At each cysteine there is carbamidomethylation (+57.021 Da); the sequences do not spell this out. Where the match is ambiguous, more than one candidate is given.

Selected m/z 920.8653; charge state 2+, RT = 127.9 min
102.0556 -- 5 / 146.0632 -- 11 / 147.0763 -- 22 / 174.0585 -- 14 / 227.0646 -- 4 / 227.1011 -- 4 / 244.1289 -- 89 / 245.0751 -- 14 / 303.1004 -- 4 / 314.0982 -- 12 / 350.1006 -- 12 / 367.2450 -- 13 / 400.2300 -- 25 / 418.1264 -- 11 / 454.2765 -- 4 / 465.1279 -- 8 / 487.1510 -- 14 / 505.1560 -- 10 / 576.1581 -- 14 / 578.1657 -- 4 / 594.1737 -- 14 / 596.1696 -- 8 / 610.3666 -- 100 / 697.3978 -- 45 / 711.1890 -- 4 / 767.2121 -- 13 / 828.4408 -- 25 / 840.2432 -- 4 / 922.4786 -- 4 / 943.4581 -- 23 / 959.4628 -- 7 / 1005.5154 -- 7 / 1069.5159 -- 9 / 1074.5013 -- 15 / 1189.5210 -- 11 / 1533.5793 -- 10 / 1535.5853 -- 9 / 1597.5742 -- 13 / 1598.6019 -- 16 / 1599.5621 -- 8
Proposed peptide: [Acetyl]-MEDSM[Oxidation]DMDMSPLRPQ (very strong)
PTMs: acetylation on the N-terminus and oxidation on M5
Elemental formula: C72H117N19O29S4
Monoisotopic mass: 1839.7147 Da
Precursor error: +0.7 ppm
Cleavages seen: 13 of 14
Identified fragments: 102.06 immonium E | 146.06 a1 | 147.08 y1 | 174.06 b1 | 227.06 internal-ED-H2O | 227.10 y2-NH3 | 244.13 y2 | 245.08 internal-ED | 303.10 b2 | 350.10 internal-DSM[Oxidation] | 367.25 internal-PLR | 400.23 y3 | 418.13 b3 | 454.28 internal-SPLR | 465.13 internal-DSM[Oxidation]D | 487.15 b4-H2O | 505.16 b4 | 610.37 y5 | 697.40 y6 | 767.21 b6 | 828.44 y7 | 943.46 y8 | 1074.50 y9 | 1189.52 y10 | 1597.57 b13

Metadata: Source species: Homo sapiens. Sample conditions: method: Q Exactive, LC-MS/MS. Precursors were fragmented using HCD.